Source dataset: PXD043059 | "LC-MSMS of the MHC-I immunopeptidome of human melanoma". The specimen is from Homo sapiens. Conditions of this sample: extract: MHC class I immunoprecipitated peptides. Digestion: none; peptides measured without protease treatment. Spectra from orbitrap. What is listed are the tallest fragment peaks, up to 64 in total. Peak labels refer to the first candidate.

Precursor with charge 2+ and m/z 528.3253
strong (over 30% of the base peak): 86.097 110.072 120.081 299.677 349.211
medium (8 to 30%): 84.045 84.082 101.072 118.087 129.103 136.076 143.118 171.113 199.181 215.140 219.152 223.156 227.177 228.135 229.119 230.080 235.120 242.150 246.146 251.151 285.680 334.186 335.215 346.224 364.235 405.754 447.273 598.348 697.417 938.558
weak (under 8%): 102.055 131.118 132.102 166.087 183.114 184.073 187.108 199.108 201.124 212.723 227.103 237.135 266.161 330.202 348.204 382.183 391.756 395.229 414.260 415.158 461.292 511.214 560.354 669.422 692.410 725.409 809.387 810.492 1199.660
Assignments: y1 +V at 118.087; y2 +Q at 246.146; y6 at 692.410; b2 +HL at 251.151; b3 +L at 364.235; b4 +P at 461.292; b5 +H at 598.348; b5^2 at 299.677; b6 +V at 697.417; b6^2 at 349.211; b7^2 +L at 405.754; b8 +Q at 938.558; y2-H2O at 228.135; y2-NH3 at 229.119; b3-H2O at 346.224; a2 at 223.156; a6 at 669.422; int(LL-CO) at 199.181; int(LL) at 227.177; int(PH) at 235.120; int(HV) at 237.135; int(LQ) at 242.150; int(PHV) at 334.186; int(LPH) at 348.204; int(LPHV) at 447.273; imm(Q-NH3) at 84.045; imm(L/I) at 86.097; imm(Q) at 101.072; imm(H) at 110.072
Top candidate: HLLPHVLQV (secure, 99%)
Precursor error: +6.9 ppm; Explained intensity: 68%; Bond coverage: 7 of 8; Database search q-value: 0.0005; From protein: WD repeat-containing protein 81 (WDR81, Q562E7); Protein positions: 1003-1011